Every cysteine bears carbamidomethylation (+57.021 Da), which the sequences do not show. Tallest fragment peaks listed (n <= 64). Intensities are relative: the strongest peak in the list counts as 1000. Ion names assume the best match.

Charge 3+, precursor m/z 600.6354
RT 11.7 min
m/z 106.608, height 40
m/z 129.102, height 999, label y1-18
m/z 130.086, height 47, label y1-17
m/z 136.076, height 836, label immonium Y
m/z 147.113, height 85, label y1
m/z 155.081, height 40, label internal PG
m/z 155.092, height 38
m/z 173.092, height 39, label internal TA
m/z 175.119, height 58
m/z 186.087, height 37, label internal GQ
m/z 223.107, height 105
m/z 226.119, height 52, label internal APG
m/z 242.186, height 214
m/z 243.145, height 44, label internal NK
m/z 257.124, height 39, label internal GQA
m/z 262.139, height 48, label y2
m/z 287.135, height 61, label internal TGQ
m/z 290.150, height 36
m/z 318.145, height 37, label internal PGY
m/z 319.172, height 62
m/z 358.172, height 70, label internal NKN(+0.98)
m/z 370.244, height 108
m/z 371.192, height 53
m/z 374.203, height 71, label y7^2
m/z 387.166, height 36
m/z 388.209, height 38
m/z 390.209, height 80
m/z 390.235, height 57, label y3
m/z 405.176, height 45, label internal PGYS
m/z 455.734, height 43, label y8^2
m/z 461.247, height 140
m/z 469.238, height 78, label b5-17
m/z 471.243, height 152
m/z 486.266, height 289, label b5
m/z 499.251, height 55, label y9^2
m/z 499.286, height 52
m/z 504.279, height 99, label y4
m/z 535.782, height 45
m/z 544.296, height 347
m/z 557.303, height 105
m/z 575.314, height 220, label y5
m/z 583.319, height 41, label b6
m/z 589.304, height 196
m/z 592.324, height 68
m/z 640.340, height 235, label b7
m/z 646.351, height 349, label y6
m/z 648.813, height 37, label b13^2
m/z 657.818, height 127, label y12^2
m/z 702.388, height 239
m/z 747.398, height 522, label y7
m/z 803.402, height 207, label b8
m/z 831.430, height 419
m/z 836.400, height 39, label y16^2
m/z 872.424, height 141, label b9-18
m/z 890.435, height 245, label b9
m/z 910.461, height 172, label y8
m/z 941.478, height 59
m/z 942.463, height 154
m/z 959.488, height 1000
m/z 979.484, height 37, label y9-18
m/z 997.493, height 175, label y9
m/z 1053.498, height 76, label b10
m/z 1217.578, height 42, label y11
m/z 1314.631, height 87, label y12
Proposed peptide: KTGQAPGYSYTAANKN(+0.98)K [98%]
Modified residues: deamidation on N16 | Theoretical neutral mass: 1798.8850 Da | Precursor mass error: -0.3 ppm | Share of listed intensity explained: 61% | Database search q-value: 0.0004 | Protein: Cytochrome c (CYCS, P99999) | Residues: 40-56 | Measured neutral mass: 1798.884 Da | Order not fixed by the main ion series: T2-A5

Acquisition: The sample was taken from Homo sapiens. Experimental condition: material: right atrium biopsy; clinical group: mitral valve regurgitation; fraction: 2. Proteins were cut into peptides with trypsin. The peptide ions were fragmented by HCD; the mass spectrometer was Q Exactive.